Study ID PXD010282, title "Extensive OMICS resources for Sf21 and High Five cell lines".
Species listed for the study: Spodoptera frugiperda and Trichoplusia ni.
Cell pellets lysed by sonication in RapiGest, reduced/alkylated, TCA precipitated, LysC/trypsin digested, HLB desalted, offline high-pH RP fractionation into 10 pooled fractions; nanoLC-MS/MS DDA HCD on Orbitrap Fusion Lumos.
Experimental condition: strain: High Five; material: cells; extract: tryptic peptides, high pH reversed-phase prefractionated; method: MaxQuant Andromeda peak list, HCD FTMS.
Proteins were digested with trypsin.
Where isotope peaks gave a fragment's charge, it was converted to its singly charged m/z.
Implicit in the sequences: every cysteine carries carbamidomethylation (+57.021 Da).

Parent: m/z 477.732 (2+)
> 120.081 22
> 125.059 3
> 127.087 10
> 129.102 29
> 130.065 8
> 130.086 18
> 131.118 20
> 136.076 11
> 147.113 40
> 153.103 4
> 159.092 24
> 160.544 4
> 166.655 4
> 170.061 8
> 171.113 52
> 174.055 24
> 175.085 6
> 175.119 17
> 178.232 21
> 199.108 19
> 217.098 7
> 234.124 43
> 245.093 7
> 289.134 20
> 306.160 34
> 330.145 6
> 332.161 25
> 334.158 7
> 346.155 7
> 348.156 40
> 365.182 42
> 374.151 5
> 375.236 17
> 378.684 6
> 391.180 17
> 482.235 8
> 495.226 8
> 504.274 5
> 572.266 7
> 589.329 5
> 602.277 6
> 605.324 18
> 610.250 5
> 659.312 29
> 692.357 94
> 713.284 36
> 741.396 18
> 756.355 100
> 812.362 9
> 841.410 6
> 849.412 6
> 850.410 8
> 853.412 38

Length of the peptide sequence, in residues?
Its length is 8 residues.

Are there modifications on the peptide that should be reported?
No modification to report.

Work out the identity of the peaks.
147.113 = y1 | 572.266 = y4 | 659.312 = y5 | 756.355 = y6 | 378.684 = y6^2 | 853.412 = y7 | 199.108 = b2 | 129.102 = y1-18 | 130.086 = y1-17 | 365.182 = b4-18 | 171.113 = a2 | 330.145 = PSY-18 internal | 348.156 = PSY internal | 495.226 = PSYF internal | 610.250 = PSYFD internal | 120.081 = imm. F | 136.076 = imm. Y

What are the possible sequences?
TPPSYFDK
Match probability: 98%

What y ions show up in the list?
y1, y4, y5, y6 and y7.

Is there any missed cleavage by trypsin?
No, none.

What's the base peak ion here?
m/z 756.355 is due to y6, that is, the last 6 residues (PSYFDK), charge 1+.

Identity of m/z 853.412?
The annotation at m/z 853.412 is y7, which stands for the last 7 residues (PPSYFDK), charge 1+.